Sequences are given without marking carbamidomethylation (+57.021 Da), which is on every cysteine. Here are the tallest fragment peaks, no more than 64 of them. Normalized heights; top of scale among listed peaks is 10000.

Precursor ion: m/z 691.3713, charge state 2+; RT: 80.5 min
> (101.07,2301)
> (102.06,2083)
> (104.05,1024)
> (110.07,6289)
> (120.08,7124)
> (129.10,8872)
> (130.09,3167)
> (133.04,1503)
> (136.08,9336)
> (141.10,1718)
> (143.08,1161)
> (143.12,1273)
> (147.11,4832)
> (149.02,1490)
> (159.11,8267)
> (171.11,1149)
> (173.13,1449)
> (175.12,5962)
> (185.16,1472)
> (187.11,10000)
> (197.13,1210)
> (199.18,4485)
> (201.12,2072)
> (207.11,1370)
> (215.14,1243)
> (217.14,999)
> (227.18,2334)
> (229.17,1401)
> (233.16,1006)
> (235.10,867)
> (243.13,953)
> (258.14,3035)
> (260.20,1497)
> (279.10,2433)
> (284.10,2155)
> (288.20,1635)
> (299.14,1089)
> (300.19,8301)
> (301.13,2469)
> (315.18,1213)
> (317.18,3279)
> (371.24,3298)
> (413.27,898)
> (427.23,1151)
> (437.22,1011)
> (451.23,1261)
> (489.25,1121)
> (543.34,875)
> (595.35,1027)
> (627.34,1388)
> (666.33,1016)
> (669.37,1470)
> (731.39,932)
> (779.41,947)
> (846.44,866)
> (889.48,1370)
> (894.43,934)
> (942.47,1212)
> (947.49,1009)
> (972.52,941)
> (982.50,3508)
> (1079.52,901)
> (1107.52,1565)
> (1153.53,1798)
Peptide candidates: {"SVAASGTNVTAYLK": 0.90}
Modified residues: none
Chemical formula: C60H100N16O21
Calculated monoisotopic mass: 1380.7249 Da
Error: +2.3 ppm
Matched intensity: 31%
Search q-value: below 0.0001
Source protein: t-SNARE coiled-coil homology domain-containing protein (A0A5K4F088)
Location: 180-193
Taxon: Schistosoma mansoni
Precursor neutral mass: 1380.728 Da
Order not fixed by the main ion series: S1-V2, A4-Y12
Peak assignments:
y1	147.11
y2	260.20
b2	187.11
b3	258.14
y1-H2O	129.10
y1-NH3	130.09
a2	159.11
Y immonium	136.08

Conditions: The specimen is from Schistosoma mansoni. Sample details: material: male posterior third (back end); time: adult, 45 days after mouse infection; sex: male. The enzyme used for digestion was trypsin.